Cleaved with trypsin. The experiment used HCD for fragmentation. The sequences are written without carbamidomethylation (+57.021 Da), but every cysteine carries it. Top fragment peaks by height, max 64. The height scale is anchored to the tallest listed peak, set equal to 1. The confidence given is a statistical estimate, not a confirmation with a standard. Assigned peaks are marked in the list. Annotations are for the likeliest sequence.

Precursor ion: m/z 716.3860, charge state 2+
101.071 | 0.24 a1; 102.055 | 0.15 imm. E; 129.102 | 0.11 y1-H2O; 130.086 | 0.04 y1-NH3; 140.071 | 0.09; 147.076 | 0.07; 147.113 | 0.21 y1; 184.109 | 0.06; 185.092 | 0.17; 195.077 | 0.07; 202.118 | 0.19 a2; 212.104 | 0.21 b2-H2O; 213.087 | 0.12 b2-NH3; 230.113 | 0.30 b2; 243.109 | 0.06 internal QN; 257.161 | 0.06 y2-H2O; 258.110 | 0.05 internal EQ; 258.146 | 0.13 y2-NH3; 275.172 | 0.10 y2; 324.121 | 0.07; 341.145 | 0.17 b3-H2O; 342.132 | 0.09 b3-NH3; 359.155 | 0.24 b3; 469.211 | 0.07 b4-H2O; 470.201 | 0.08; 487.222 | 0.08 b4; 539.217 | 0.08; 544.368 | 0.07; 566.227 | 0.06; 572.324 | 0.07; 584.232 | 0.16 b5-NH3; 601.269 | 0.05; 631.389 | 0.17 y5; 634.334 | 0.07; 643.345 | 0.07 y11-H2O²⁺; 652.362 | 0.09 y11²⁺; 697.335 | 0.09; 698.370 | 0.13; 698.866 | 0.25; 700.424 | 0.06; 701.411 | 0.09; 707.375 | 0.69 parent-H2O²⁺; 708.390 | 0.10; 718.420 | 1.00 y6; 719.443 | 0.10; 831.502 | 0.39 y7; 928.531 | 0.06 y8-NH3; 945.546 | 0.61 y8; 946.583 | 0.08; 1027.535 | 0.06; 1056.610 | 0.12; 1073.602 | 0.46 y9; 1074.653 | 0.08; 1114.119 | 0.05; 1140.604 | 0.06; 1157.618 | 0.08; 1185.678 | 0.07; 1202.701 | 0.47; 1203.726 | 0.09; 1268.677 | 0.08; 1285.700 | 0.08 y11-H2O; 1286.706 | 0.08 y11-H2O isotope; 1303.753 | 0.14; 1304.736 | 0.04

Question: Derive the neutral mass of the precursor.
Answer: That works out to 1430.757 Da: (m/z − 1.00728) × 2.

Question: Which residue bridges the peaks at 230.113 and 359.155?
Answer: The separation is 129.042, consistent with glutamate (E) at residue mass 129.043.

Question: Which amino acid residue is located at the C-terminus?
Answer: Lysine, symbol K.

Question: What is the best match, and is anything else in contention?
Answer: QTEQNISSRIQK (confidence 90%)

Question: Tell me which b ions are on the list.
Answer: b2, b3 and b4.

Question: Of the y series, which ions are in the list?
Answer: y1, y2, y5, y6, y7, y8, y9 and y11.